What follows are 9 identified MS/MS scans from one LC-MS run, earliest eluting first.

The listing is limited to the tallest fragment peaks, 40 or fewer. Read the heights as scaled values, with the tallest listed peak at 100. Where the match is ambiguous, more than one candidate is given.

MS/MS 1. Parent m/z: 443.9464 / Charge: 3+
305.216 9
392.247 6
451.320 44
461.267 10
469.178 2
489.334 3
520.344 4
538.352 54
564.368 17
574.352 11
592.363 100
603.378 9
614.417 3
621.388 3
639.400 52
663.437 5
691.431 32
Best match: (+304.21)-SSLVTSK(+304.21)
Confidence: almost certain
Modified residues: a TMTpro tag on the N-terminus and a TMTpro tag on K7
Calculated mass: 1328.8161 Da
Cleavages seen: 5 of 6
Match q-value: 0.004
Species: Homo sapiens
Fragment ions: 305.22 tag ion, 392.25 b1, 451.32 y1, 461.27 b2-H2O, 520.34 y2-H2O, 538.35 y2, 564.37 a3, 574.35 b3-H2O, 592.36 b3, 621.39 y3-H2O, 639.40 y3, 663.44 a4, 691.43 b4

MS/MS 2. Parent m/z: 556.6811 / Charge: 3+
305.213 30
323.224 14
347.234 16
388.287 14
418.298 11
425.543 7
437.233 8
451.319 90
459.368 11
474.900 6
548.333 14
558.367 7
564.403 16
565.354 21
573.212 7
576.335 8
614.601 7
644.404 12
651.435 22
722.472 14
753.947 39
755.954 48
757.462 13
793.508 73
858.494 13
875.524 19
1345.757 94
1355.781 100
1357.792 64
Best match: (+304.21)-ISRVDAASLK(+304.21)
Confidence: almost certain
Modified residues: a TMTpro tag on the N-terminus and a TMTpro tag on K10
Calculated mass: 1667.0227 Da
Cleavages seen: 6 of 9
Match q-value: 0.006
Species: Homo sapiens
Fragment ions: 305.21 tag ion, 418.30 b1, 451.32 y1, 564.40 y2, 644.40 b3-NH3, 651.44 y3, 722.47 y4, 793.51 y5, 858.49 b5-NH3, 875.52 b5

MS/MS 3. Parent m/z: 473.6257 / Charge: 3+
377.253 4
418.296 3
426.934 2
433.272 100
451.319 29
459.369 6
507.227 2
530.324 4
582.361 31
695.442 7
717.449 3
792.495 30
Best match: (+304.21)-QPPPLMK(+304.21)
Confidence: almost certain
Modified residues: a TMTpro tag on the N-terminus and a TMTpro tag on K7
Calculated mass: 1417.8612 Da
Cleavages seen: 6 of 6
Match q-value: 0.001
Species: Homo sapiens
Fragment ions: 433.27 b1, 451.32 y1, 530.32 b2, 582.36 y2, 695.44 y3, 792.50 y4

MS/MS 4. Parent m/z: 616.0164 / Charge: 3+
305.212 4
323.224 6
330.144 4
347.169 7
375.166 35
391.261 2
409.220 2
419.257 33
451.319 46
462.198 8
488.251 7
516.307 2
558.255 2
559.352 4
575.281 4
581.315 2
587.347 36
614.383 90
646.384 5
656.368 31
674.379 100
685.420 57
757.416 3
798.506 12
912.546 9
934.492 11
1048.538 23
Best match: (+304.21)-NPASPYNLAYK(+304.21)
Confidence: almost certain
Modified residues: a TMTpro tag on the N-terminus and a TMTpro tag on K11
Calculated mass: 1845.0282 Da
Cleavages seen: 9 of 10
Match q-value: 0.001
Species: Homo sapiens
Fragment ions: 305.21 tag ion, 375.17 int. PYN, 391.26 a1, 419.26 b1, 451.32 y1, 462.20 int. SPYN, 488.25 int. PYNL, 516.31 b2, 559.35 a3, 587.35 b3, 614.38 y2, 646.38 a4, 656.37 b4-H2O, 674.38 b4, 685.42 y3, 798.51 y4, 912.55 y5, 934.49 b6, 1048.54 b7

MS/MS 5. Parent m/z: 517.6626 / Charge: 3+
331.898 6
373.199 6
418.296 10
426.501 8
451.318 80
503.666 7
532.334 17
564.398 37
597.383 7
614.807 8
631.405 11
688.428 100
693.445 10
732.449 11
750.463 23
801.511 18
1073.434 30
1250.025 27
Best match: (+304.21)-INVGIGEIK(+304.21)
Confidence: almost certain
Modified residues: a TMTpro tag on the N-terminus and a TMTpro tag on K9
Calculated mass: 1549.9689 Da
Cleavages seen: 8 of 8
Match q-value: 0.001
Species: Homo sapiens
Fragment ions: 418.30 b1, 451.32 y1, 532.33 b2, 564.40 y2, 631.41 b3, 688.43 b4, 693.45 y3, 732.45 y4-H2O, 750.46 y4, 801.51 b5

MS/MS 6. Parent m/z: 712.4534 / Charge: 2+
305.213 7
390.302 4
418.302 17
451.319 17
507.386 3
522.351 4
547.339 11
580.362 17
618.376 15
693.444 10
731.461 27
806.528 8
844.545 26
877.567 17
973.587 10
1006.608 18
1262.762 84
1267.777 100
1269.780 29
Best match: (+304.21)-LEALLEK(+304.21)
Confidence: almost certain
Modified residues: a TMTpro tag on the N-terminus and a TMTpro tag on K7
Calculated mass: 1422.8943 Da
Cleavages seen: 6 of 6
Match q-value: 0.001
Fragment ions: 305.21 tag ion, 390.30 a1, 418.30 b1, 451.32 y1, 547.34 b2, 580.36 y2, 618.38 b3, 693.44 y3, 731.46 b4, 806.53 y4, 844.55 b5, 877.57 y5, 973.59 b6, 1006.61 y6

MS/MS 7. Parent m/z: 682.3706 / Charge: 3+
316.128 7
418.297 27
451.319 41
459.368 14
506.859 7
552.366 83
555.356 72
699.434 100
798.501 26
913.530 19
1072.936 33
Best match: (+304.21)-LHWEDFDVFTK(+304.21)
Confidence: almost certain
Modified residues: a TMTpro tag on the N-terminus and a TMTpro tag on K11
Calculated mass: 2044.0915 Da
Cleavages seen: 7 of 10
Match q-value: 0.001
Species: Homo sapiens
Fragment ions: 316.13 int. WE, 418.30 b1, 451.32 y1, 552.37 y2, 555.36 b2, 699.43 y3, 798.50 y4, 913.53 y5

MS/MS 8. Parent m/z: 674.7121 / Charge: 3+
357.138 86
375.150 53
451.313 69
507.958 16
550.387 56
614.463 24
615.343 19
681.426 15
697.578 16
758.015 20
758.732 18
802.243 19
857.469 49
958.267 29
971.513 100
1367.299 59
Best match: (+304.21)-FYLENLEQMVK(+304.21)
Confidence: almost certain
Modified residues: a TMTpro tag on the N-terminus and a TMTpro tag on K11
Calculated mass: 2021.1153 Da
Cleavages seen: 6 of 10
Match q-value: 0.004
Species: Homo sapiens
Fragment ions: 451.31 y1, 550.39 y2, 615.34 b2, 681.43 y3, 857.47 b4, 971.51 b5

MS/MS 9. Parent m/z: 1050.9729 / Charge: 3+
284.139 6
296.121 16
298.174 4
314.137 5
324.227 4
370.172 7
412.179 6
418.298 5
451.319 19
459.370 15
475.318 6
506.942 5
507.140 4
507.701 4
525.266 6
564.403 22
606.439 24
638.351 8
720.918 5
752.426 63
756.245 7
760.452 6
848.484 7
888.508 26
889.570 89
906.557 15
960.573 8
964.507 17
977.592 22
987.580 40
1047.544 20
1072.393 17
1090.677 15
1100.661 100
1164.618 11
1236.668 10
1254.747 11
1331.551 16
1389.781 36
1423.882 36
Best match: (+304.21)-GIEGVQVIPLIPGAGEIIIADNIIK(+304.21)
Confidence: highly likely
Modified residues: a TMTpro tag on the N-terminus and a TMTpro tag on K25
Calculated mass: 3149.8925 Da
Cleavages seen: 11 of 24
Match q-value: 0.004
Species: Homo sapiens
Fragment ions: 324.23 int. IPL, 412.18 int. PGAGE, 451.32 y1, 475.32 b2, 525.27 int. PGAGEI, 564.40 y2, 760.45 b5, 888.51 b6, 906.56 y5, 960.57 y6-NH3, 977.59 y6, 987.58 b7, 1090.68 y7, 1100.66 b8, 1423.88 b11

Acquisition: The sample was prepared from Homo sapiens. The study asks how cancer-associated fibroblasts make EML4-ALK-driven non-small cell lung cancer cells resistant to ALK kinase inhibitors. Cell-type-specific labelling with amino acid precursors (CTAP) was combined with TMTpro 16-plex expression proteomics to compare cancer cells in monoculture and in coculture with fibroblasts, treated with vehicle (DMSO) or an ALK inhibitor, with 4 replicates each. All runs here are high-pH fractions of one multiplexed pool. The sample: run type: fraction series; extract: whole proteome (no phospho-enrichment); tmt channels: vehicle (DMSO) or ALK inhibitor (AL1), monoculture or coculture with fibroblasts, 4 replicates each; fraction: 20. Proteins were cut into peptides with trypsin. The spectra were recorded on Q Exactive.